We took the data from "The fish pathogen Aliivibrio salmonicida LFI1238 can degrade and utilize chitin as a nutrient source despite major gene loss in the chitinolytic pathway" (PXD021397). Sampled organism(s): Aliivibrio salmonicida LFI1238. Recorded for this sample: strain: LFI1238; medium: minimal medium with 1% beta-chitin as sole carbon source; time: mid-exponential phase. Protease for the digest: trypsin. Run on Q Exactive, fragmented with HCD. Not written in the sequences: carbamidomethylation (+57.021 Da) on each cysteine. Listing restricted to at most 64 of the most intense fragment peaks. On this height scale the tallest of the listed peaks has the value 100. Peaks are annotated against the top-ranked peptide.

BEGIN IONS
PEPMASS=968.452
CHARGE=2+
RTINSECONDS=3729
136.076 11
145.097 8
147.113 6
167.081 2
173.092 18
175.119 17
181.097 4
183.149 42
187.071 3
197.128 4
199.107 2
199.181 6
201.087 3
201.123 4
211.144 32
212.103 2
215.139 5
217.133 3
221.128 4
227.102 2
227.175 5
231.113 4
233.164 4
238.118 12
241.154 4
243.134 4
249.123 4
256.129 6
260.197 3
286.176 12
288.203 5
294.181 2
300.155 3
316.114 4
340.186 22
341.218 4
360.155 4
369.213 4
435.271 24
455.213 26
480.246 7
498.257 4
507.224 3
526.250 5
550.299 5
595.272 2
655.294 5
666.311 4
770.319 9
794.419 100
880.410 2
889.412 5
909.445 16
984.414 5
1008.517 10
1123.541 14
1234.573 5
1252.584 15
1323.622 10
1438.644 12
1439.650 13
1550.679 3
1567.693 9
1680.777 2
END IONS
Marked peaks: y(1) at 175.119; y(2) at 288.203; y(3) at 435.271; y(4) at 550.299; y(6) at 794.419; y(7) at 909.445; y(8) at 1008.517; y(9) at 1123.541; y(10) at 1252.584; y(11) at 1323.622; y(12) at 1438.644; y(13) at 1567.693; y(14) at 1680.777; y(15)²⁺ at 889.412; b(3) at 256.129; b(4) at 369.213; b(5) at 498.257; y(10)-H2O at 1234.573; y(15)-H2O²⁺ at 880.410; b(3)-H2O at 238.118; b(5)-H2O at 480.246; b(6)-H2O at 595.272; b(7)-H2O at 666.311; a(4) at 341.218; int(AE-CO) at 173.092; int(TP-H2O) at 181.097; int(PL-CO) at 183.149; int(DA) at 187.071; int(TP) at 199.107; int(AE) at 201.087; int(PL) at 211.144; int(LE-CO) at 215.139; int(LE) at 243.134; int(EDA) at 316.114; int(PLE) at 340.186; int(DPF) at 360.155; int(PLED) at 455.213; int(PFDF) at 507.224; int(PLEDA) at 526.250; int(PLEDAE) at 655.294; y(12) isotope at 1439.650
Ranking: {"GTPLEDAEDVDPFDFIR": 0.99}
Mods: none
Calculated monoisotopic mass: 1934.8898 Da
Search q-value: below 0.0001
From protein: Biotin synthase (bioB, B6ESC7)
Protein positions: 229-245